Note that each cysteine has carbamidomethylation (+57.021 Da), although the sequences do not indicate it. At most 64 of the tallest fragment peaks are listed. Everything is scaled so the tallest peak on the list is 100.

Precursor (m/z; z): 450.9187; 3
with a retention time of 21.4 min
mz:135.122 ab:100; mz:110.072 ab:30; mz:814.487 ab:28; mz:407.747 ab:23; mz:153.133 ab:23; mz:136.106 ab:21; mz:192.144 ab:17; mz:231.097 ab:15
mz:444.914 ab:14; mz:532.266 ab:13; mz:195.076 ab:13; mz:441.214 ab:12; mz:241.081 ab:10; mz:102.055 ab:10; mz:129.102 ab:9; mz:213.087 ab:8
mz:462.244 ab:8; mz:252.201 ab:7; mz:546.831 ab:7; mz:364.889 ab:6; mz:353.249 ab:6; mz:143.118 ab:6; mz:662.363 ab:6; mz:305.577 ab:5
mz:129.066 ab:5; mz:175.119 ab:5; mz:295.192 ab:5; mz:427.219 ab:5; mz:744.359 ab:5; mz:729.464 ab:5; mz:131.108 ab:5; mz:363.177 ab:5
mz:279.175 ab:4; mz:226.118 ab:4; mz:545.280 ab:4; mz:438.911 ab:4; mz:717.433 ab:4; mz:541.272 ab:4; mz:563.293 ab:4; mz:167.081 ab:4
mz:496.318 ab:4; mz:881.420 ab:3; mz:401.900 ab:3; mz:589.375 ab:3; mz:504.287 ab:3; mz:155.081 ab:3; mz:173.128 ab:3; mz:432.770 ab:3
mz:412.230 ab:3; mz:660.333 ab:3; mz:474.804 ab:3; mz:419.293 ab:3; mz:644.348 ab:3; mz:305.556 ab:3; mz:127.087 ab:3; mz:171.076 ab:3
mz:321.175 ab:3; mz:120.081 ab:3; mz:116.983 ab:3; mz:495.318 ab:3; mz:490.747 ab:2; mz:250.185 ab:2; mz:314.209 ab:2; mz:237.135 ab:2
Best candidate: EESGK(+6)PGAHVTVK(+6) - 0.99
PTMs: a heavy SILAC label on K5 and a heavy SILAC label on K13
Formula: C45[13C]12H95N17O20
Monoisotopic mass: 1349.7342 Da
Precursor mass error: +0.1 ppm
Explained intensity: 74%
Cleavages seen: 8 of 12
Protein's organism: Mus musculus
Observed mass: 1349.734 Da
Stretches of unproven order: S3-G4, G7-A8, H9-V10
Peak identities:
m/z 102.06: a1
m/z 110.07: H immonium
m/z 127.09: int. PG-CO
m/z 129.07: int. GA
m/z 135.12: y1-H2O
m/z 136.11: y1-NH3
m/z 153.13: y1
m/z 155.08: int. PG
m/z 192.14: int. GK(+6)
m/z 226.12: int. PGA
m/z 231.10: a2
m/z 237.14: int. HV
m/z 241.08: b2-H2O
m/z 252.20: y2
m/z 279.18: int. SGK(+6)
m/z 295.19: y5++
m/z 353.25: y3
m/z 363.18: int. PGAH
m/z 364.89: y11+++
m/z 407.75: y8++
m/z 441.21: b9-H2O++
m/z 444.91: parent-H2O+++
m/z 462.24: int. PGAHV
m/z 474.80: y9++
m/z 490.75: b10-H2O++
m/z 541.27: b11-H2O++
m/z 546.83: y11++
m/z 563.29: int. PGAHVT
m/z 589.38: y5
m/z 717.43: y7
m/z 744.36: b8-H2O
m/z 814.49: y8
m/z 881.42: b9-H2O

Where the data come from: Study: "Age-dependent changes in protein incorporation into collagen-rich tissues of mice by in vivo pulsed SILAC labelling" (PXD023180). The analysed material came from Mus musculus. Recorded for this sample: treatment: pulsed SILAC heavy lysine diet. Peptides were generated by digestion with trypsin. MS2 fragmentation method: HCD.